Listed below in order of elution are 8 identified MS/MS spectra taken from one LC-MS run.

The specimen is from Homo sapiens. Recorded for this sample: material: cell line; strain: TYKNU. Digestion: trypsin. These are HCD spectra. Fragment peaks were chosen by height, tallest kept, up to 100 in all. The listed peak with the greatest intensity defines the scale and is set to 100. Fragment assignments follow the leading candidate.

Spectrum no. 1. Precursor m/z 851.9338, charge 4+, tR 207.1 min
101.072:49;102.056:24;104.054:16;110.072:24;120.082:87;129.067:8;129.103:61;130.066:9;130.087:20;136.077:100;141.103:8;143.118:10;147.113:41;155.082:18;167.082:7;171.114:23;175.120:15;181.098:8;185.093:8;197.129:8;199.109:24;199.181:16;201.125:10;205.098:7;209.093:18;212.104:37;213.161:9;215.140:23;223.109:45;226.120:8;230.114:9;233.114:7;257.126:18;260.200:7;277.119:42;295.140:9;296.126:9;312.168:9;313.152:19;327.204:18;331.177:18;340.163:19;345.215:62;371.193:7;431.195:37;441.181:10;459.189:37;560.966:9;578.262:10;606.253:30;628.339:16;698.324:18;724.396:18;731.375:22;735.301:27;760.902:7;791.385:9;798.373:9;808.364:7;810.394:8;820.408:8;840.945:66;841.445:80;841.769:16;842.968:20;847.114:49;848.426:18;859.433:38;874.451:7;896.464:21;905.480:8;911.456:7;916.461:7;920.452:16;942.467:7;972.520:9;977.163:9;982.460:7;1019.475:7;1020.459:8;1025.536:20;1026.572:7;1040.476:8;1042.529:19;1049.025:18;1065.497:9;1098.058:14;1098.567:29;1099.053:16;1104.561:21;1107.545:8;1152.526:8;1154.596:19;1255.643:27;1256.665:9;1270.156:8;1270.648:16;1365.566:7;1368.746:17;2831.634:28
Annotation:
136.08,Imm-Y
120.08,Imm-F
841.45,y15++ 13C
840.95,y15++
345.22,y3+
129.10,y1-H2O+
847.11,y22+++
101.07,Imm-Q
277.12,int FE
147.11,y1+
459.19,b4-H2O+
606.25,b5-H2O+
1098.57,y19-H2O++ 13C
1255.64,y11+
735.30,b6-H2O+
110.07,Imm-H
102.06,a1+
199.11,a2+
215.14,int IT
731.38,int PTKEFQ
896.46,y16-NH3++
130.09,y1-NH3+
313.15,int QPS
1042.53,y18++
1154.60,y10+
257.13,int QQ
724.40,y6+
327.20,y3-H2O+
209.09,b2-H2O+
1368.75,y12+
1270.65,y22++ 13C
628.34,y11++
1098.06,y19-H2O++
560.97,y15+++
295.14,int QPS-H2O
296.13,b3-H2O+
226.12,int QP
197.13,int IT-H2O
1270.16,y22++
185.09,int PS
911.46,b15++
167.08,int PS-H2O
Putative IDs:
#1 EPSYFEIPTKEFQQPSQITESTIHEIPTK [90%]
Modifications: none | Precursor error: +7.0 ppm | Explained intensity: 61%

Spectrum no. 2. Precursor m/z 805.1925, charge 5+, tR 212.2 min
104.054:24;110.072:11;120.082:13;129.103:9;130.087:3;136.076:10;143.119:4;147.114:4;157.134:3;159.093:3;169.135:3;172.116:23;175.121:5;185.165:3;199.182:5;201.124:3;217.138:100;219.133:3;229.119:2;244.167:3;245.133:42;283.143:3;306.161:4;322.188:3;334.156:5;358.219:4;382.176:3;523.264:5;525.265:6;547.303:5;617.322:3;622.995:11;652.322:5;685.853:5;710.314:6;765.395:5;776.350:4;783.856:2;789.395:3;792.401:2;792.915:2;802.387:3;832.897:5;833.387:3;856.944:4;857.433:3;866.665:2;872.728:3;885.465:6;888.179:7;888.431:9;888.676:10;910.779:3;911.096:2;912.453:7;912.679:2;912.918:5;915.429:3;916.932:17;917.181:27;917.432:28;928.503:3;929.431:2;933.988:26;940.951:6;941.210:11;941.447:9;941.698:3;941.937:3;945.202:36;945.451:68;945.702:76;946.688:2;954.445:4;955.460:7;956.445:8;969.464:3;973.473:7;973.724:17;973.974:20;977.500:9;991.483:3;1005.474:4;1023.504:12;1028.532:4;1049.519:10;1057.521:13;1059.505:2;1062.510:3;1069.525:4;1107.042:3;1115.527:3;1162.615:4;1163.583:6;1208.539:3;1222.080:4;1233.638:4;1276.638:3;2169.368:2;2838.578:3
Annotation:
217.14,a2+
245.13,b2+
933.99,y18++
104.05,Imm-M
1057.52,y20++
120.08,Imm-F
1023.50,y28+++
110.07,Imm-H
623.00,y18+++
1049.52,y9+
977.50,y19++
912.45,y8+
525.27,y9++
885.47,y17++
765.40,y7+
685.85,y12++
523.26,y5+
175.12,y1+
1162.62,y10+
1233.64,y11+
954.45,b8+
856.94,y16++
358.22,b3+
857.43,y24+++
283.14,int PGGA
322.19,y2+
617.32,y11++
1276.64,y24-H2O++
1107.04,y21++
792.92,y14++
Putative IDs:
#1 MLLDSEQHPC(cam)QLKDNVC(cam)SPGGATIHALHFLESGGFR [99%]
Modifications: carbamidomethylation on C10 and carbamidomethylation on C17 | Precursor error: +5.7 ppm | Explained intensity: 38%

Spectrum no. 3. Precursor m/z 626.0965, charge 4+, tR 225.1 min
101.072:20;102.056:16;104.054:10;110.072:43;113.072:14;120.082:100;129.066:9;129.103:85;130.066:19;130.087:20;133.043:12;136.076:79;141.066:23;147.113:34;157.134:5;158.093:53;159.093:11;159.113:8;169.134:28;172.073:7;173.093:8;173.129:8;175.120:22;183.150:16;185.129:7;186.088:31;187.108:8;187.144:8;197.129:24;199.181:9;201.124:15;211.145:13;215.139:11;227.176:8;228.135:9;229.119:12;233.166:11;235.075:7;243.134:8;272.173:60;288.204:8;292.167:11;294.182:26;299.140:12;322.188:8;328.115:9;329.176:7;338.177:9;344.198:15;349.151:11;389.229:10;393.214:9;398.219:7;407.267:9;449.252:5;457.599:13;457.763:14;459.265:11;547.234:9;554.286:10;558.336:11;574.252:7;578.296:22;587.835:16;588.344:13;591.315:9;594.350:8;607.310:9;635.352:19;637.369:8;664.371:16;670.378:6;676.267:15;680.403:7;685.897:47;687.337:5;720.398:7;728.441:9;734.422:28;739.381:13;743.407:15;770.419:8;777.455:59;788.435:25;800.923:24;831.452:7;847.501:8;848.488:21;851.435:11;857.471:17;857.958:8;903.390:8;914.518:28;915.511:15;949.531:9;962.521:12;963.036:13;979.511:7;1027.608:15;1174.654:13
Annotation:
120.08,Imm-F
129.10,y1-H2O+
136.08,Imm-Y
777.46,y7+
158.09,a2+
685.90,y12++
110.07,Imm-H
147.11,y1+
186.09,b2+
169.13,int PV-CO
914.52,y8+
294.18,y2+
788.44,b7+
800.92,y14++
197.13,int PV
578.30,b5+
130.09,y1-NH3+
857.47,y15++
587.84,y10++
183.15,int PL-CO
743.41,y13++
201.12,int LD-CO
1027.61,y9+
344.20,int PVF
457.76,y8++
457.60,y12+++
211.15,int PL
1174.65,y10+
229.12,int LD
962.52,y17++
349.15,b3+
292.17,int YK
554.29,int PLLDD
389.23,y7++
328.12,int DDP
199.18,int LL-CO
407.27,y3+
338.18,b6++
393.21,int YKT
159.11,int SV-CO
637.37,y11++
187.11,int SV
227.18,int LL
770.42,b7-H2O+
680.40,y6+
398.22,int FIH
329.18,b6-H2O++
449.25,y8-NH3++
Putative IDs:
#1 NAYKTPLLDDPVFIHPSSVLFK [99%]
Modifications: none | Precursor error: +8.1 ppm | Explained intensity: 63%

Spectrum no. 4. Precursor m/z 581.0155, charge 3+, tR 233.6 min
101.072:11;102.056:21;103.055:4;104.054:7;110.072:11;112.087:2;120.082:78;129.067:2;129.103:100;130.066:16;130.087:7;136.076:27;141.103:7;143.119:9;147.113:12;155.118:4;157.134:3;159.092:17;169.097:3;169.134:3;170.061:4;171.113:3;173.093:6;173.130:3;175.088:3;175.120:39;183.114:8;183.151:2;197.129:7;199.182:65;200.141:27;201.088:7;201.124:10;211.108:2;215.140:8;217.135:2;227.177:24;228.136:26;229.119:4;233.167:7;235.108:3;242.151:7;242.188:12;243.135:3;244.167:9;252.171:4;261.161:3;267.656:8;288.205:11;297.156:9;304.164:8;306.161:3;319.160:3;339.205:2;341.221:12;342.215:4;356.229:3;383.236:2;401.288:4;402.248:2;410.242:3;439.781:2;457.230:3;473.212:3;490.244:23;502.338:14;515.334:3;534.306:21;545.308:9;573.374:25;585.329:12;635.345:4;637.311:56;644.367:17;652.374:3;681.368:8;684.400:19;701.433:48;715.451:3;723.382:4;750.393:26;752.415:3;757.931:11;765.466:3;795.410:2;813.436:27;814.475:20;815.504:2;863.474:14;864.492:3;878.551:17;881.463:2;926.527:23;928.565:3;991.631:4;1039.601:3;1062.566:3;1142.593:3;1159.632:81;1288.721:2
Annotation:
1159.63,y9+
120.08,Imm-F
199.18,a2+
637.31,y4+
175.12,y1+
200.14,int LN-CO
228.14,int LN
750.39,y5+
227.18,b2+
490.24,y3+
102.06,Imm-E
814.48,y13++
878.55,b8+
644.37,y10++
159.09,Imm-W
863.47,y6+
341.22,b3+
242.19,int LK
757.93,y12++
101.07,Imm-Q
297.16,int PAQ
304.16,y2+
242.15,int QL
233.17,int LF-CO
141.10,int PA-CO
991.63,b9+
319.16,y4++
410.24,int PAQL
261.16,int LF
356.23,int NLK
473.21,y3-NH3+
169.10,int PA
112.09,Imm-R-NH3
439.78,b8++
Putative IDs:
#1 ILNLKPAQLLFWER [99%]
Modifications: none | Precursor error: +9.2 ppm | Explained intensity: 53%

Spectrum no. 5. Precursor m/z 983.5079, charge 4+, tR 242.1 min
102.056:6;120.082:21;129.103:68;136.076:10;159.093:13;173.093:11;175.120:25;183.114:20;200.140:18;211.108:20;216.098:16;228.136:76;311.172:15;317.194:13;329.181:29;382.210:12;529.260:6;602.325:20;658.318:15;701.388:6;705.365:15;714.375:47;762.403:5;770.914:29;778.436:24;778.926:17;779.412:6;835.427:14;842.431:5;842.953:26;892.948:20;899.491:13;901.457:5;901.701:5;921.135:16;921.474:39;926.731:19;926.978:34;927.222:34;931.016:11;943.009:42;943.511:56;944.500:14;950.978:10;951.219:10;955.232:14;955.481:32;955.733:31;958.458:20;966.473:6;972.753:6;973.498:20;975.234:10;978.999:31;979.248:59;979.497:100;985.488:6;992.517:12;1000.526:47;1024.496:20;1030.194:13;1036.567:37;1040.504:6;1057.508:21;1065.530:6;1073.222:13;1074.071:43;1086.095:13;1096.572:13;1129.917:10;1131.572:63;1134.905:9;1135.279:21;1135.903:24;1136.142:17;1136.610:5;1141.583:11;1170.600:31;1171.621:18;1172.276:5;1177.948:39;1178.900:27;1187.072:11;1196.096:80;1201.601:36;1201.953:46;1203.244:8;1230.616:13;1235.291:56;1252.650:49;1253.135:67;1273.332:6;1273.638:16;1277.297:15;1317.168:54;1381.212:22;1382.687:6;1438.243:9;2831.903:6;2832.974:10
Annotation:
979.50,prec-NH3++++ 13C
1196.10,y22++
228.14,b2+
1131.57,y21++
979.25,prec-NH3++++
1235.29,y34+++
943.51,y18++ 13C
1317.17,y24++
1252.65,y23++
1000.53,y19++
714.38,b13++
1074.07,y20++
943.01,y18++
1177.95,y32+++
921.47,y25+++ 13C
1201.60,y33+++
955.48,y10-H2O+
979.00,prec-H2O++++
1170.60,b11+
329.18,b3+
770.91,b14++
842.95,y16++
175.12,y1+
778.44,y15++
1381.21,y25++
1057.51,b10+
120.08,Imm-F
958.46,b9+
211.11,b2-NH3+
973.50,y10+
892.95,b16++
602.33,y6+
200.14,a2+
216.10,int NT
921.14,y25+++
705.37,b13-H2O++
311.17,b3-H2O+
955.23,y35++++
835.43,b15++
1096.57,y30+++
899.49,y17++
317.19,y3+
1030.19,y28+++
382.21,b4-H2O+
173.09,int TA
1187.07,y22-H2O++
1134.91,y31+++
102.06,Imm-E
1273.33,y35+++
1065.53,y20-NH3++
529.26,b5+
1040.50,b10-NH3+
966.47,b17++
701.39,y7+
901.46,y33++++
901.70,y33++++ 13C
762.40,b14-NH3++
Putative IDs:
#1 LNTAEDAKDVIKEIEDFDSLEALRLEGNTVGVEAAR [99%]
Modifications: none | Precursor error: +4.2 ppm | Explained intensity: 67%

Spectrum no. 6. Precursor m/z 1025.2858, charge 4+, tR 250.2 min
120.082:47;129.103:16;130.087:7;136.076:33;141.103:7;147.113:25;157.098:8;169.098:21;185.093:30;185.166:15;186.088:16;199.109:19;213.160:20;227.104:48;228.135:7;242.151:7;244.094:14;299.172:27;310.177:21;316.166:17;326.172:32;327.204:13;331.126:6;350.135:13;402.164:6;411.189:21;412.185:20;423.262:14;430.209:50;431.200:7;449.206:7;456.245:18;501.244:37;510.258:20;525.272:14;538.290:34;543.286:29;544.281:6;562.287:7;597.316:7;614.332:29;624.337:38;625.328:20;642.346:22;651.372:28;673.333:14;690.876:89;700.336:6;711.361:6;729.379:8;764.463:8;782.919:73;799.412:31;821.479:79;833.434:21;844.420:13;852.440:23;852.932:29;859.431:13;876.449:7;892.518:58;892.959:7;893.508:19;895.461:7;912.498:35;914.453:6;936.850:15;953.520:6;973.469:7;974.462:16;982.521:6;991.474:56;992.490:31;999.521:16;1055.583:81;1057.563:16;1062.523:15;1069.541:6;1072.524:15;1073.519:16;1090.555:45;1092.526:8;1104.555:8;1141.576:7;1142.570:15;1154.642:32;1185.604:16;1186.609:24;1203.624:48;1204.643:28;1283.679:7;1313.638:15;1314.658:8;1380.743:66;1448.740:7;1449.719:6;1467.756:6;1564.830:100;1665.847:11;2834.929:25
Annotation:
1564.83,y14+
690.88,y12++
1055.58,y9+
821.48,y7+
782.92,y14++
1380.74,y12+
892.52,y8+
991.47,b9+
430.21,int PAFN
1203.62,b11+
227.10,int PE
120.08,Imm-F
1090.56,b10+
624.34,b6-H2O+
501.24,int PAFNA
538.29,y4+
136.08,Imm-Y
326.17,int PEV
1154.64,y10+
992.49,y19++
185.09,int PS
543.29,b5+
614.33,int PAFNAL
651.37,y5+
299.17,int NAL
147.11,y1+
1186.61,b11-NH3+
642.35,b6+
833.43,y15++
310.18,y2+
169.10,int PA
411.19,int PSPE
510.26,int PSPEV
213.16,b2+
625.33,b6-NH3+
199.11,int TP
456.25,b4+
316.17,int PAF
186.09,int NA
1185.60,b11-H2O+
974.46,b9-NH3+
129.10,y1-H2O+
1073.52,b10-NH3+
1072.52,b10-H2O+
185.17,a2+
525.27,b5-H2O+
423.26,y3+
244.09,int NE
859.43,b8-NH3+
350.14,int SFD
327.20,b3+
729.38,b7+
157.10,int PS-CO
764.46,y6+
1104.56,y21-NH3++
876.45,b8+
141.10,int PA-CO
242.15,int QL
228.14,int LN
1283.68,y11+
1141.58,y22++
130.09,y1-NH3+
449.21,int VSFD
973.47,b9-H2O+
1467.76,y13+
711.36,b7-H2O+
331.13,int NES
Putative IDs:
#1 VLNESVSFDVLPAFNALGQLSSGSTPSPEVYAGLIDLYK [99%]
Modifications: none | Precursor error: +6.2 ppm | Explained intensity: 80%

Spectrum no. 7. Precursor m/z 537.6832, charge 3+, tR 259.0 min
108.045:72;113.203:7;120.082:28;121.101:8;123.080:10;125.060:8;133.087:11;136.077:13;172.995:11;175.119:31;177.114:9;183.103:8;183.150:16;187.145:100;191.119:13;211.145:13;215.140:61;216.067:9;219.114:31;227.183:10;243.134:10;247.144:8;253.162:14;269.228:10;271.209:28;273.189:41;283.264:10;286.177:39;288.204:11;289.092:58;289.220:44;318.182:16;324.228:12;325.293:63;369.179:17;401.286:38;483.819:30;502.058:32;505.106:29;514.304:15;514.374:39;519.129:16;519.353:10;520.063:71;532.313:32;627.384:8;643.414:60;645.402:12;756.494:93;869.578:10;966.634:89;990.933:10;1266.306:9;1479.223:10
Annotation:
187.15,a2+
756.49,y6+
966.63,y8+
215.14,b2+
643.41,y5+
514.37,y4+
286.18,b3+
401.29,y3+
532.31,b5+
175.12,y1+
219.11,int AF
483.82,y8++
120.08,Imm-F
318.18,int AFV
183.15,int IP-CO
514.30,b5-H2O+
191.12,int AF-CO
211.15,int IP
645.40,b6+
324.23,int IPI
288.20,y2+
869.58,y7+
243.13,int LE
627.38,b6-H2O+
247.14,int FV
Putative IDs:
#1 TLAFVIPILEILLR [99%]
Modifications: none | Precursor error: +6.6 ppm | Explained intensity: 56%

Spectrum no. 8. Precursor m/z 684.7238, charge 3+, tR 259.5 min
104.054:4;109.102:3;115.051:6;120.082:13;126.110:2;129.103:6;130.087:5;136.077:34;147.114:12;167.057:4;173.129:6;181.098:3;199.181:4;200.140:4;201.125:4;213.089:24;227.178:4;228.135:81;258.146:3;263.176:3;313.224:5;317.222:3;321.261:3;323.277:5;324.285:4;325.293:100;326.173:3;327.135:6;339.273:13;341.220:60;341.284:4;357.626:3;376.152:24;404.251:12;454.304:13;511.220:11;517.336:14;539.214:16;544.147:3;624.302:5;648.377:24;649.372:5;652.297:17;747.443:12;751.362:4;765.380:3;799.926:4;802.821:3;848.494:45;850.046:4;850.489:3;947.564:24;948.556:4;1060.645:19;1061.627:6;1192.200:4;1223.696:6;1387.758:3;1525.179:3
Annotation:
228.14,b2+
341.22,b3+
848.49,y8+
136.08,Imm-Y
947.56,y9+
213.09,int PD
648.38,y6+
376.15,int PDY
1060.65,y10+
652.30,int PDYYL
539.21,int PDYY
517.34,y5+
454.30,b4+
404.25,y4+
147.11,y1+
747.44,y7+
115.05,b1+
327.14,int YY
173.13,int VT-CO
129.10,y1-H2O+
313.22,a3+
130.09,y1-NH3+
799.93,y14++
199.18,int LL-CO
104.05,Imm-M
200.14,a2+
227.18,int LL
201.13,int VT
317.22,y3+
258.15,int LSG
326.17,int LPD
Putative IDs:
#1 (carb)-ALLLPDYYLVTVMLSGIK [99%]
Modifications: carbamylation on the N-terminus | Precursor error: +5.8 ppm | Explained intensity: 69%